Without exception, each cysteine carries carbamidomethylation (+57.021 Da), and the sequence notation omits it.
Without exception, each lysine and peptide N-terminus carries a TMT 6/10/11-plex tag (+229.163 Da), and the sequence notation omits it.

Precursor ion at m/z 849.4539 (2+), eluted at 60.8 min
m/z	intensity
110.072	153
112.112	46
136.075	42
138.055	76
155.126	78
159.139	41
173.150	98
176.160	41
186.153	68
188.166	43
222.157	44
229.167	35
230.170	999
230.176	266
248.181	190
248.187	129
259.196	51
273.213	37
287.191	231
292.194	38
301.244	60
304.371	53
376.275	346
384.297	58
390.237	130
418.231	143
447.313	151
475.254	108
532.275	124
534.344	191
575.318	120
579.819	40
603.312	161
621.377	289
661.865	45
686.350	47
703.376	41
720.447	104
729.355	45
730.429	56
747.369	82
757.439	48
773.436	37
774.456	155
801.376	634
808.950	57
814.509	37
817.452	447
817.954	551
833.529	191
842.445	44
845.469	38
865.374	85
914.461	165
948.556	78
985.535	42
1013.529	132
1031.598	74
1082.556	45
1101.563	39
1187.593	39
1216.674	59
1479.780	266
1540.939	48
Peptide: GMGGAM[Oxidation]DLVSSAK (99%)
Modified residues: oxidation on M6
Elemental formula: C65[13C]8H126N16[15N]2O23S2
Bonds covered: 12 of 12
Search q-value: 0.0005
Protein: Succinyl-CoA:3-ketoacid coenzyme A transferase 1, mitochondrial (OXCT1, P55809)
Protein positions: 422-434
Neutral mass: 1696.893 Da
Stretches of unproven order: none
Peak labels:
intact tag 230.170
a1 259.196
b1 287.191
y1 376.275
a2 390.237
b2 418.231
y2 447.313
b3 475.254
b4 532.275
y3 534.344
a5 575.318
b5 603.312
y4 621.377
b6-CH4SO 686.350
y5 720.447
b7-CH4SO 801.376
precursor-CH4SO^2 817.452
precursor-CH4SO^2 isotope 817.954
y6 833.529
b7 865.374
b8-CH4SO 914.461
y7 948.556
b9-CH4SO 1013.529
y8-CH4SO 1031.598
b11-CH4SO 1187.593
y11-CH4SO 1216.674

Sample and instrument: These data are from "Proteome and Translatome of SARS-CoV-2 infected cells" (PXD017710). This sample is of Homo sapiens origin. The sample: run type: fraction series; material: cells; fraction: 6. Protein cleavage by trypsin. Data were collected with HCD fragmentation on Q Exactive HF.